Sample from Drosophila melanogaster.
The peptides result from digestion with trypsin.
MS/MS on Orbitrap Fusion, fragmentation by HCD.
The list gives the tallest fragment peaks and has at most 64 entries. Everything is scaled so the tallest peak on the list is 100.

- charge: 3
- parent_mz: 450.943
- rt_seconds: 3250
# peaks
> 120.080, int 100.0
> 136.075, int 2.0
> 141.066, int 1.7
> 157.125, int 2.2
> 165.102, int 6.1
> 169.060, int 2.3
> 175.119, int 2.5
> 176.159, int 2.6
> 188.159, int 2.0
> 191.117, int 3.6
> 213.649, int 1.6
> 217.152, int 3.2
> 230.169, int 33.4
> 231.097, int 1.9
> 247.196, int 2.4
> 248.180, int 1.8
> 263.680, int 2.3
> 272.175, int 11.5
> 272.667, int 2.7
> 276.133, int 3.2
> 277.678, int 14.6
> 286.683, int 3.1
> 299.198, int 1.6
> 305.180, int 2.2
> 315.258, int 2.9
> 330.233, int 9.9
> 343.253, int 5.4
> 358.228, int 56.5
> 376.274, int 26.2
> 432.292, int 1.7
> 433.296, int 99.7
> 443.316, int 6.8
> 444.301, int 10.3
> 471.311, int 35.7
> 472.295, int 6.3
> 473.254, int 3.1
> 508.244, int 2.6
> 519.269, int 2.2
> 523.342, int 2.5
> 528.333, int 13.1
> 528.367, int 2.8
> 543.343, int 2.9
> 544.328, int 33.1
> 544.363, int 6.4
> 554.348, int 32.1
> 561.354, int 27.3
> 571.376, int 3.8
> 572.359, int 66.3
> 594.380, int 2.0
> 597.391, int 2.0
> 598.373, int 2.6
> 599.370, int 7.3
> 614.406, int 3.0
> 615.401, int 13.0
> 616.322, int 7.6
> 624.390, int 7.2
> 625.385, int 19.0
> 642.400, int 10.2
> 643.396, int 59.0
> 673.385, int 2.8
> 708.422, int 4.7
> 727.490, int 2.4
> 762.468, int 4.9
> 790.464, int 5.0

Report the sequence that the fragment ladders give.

The precursor m/z of 450.943 at charge 3+ translates to a neutral mass of 1349.807 Da.

For the y series, read from the C-terminus and start from water plus a proton (19.018):
y1 376.274: +357.256 = K(+229.16)
y2 433.296: +57.022 = G
y3 561.354: +128.058 = Q
y4 708.422: +147.068 = F
End of the y ladder to MH+: 642.39 = an unresolved gap

b ladder as read from the N-terminus, with a proton (1.007) as the base:
b1 358.228: +357.221 = Q with the terminal +229.16
b2 471.311: +113.083 = L/I
b3 572.359: +101.048 = T
b4 643.396: +71.037 = A
b5 790.464: +147.068 = F
How far from the last b ion to MH+ minus water? 542.34 = an unresolved gap

Peptide match (+229.16)-QLTAFQGK(+229.16); calc. mass 1349.807 Da. These steps cannot tell L from I.

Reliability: 99%
Fragment assignments:
376.274  y(1)
433.296  y(2)
217.152  y(2)^2
561.354  y(3)
708.422  y(4)
358.228  b(1)
471.311  b(2)
572.359  b(3)
643.396  b(4)
790.464  b(5)
543.343  y(3)-18
544.328  y(3)-17
272.667  y(3)-17^2
554.348  b(3)-18
625.385  b(4)-18
330.233  a(1)
443.316  a(2)
544.363  a(3)
615.401  a(4)
762.468  a(5)
276.133  int FQ
120.080  immonium F
230.169  whole tag